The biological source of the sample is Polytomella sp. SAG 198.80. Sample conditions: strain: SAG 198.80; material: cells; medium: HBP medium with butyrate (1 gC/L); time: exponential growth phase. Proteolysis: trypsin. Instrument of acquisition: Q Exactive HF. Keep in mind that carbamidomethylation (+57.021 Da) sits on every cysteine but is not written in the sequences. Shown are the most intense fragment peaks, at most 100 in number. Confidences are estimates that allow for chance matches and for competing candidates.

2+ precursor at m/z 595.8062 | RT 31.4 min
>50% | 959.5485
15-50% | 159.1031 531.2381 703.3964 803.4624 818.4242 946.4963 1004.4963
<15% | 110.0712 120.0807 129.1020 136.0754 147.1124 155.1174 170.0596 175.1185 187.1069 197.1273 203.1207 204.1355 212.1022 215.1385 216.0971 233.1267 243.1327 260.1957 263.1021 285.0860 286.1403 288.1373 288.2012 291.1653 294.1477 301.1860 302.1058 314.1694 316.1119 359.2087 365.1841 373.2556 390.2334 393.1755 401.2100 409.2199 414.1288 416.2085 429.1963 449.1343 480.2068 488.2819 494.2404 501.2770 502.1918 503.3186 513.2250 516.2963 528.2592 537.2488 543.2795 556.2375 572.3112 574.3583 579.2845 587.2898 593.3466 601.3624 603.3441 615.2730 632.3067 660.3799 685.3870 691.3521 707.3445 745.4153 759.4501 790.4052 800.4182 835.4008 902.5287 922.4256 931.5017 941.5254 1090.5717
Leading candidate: SVWDEALVSGK
Certainty: 99%
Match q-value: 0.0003 | Observed mass: 1189.598 Da | Residues the ladder does not order: S1-V2
Peak assignments: 147.1124 -> y1 +K; 204.1355 -> y2 +G; 291.1653 -> y3 +S; 390.2334 -> y4 +V; 503.3186 -> y5 +L; 574.3583 -> y6 +A; 703.3964 -> y7 +E; 818.4242 -> y8 +D; 1004.4963 -> y9 +W; 187.1069 -> b2 +SV; 129.1020 -> y1-H2O; 685.3870 -> y7-H2O; 800.4182 -> y8-H2O; 494.2404 -> y9-NH3^2; 543.2795 -> y10-H2O^2; 587.2898 -> precursor-NH3^2; 314.1694 -> EAL internal; 316.1119 -> DEA internal; 429.1963 -> DEAL internal; 502.1918 -> WDEA internal
Likely interfering peptide: VMGVTTLDVVR (2+, m/z 595.33): 175.1185 -> y1; 288.1373 -> b3; 373.2556 -> y3; 488.2819 -> y4; 601.3624 -> y5; 803.4624 -> y7; 902.5287 -> y8; 959.5485 -> y9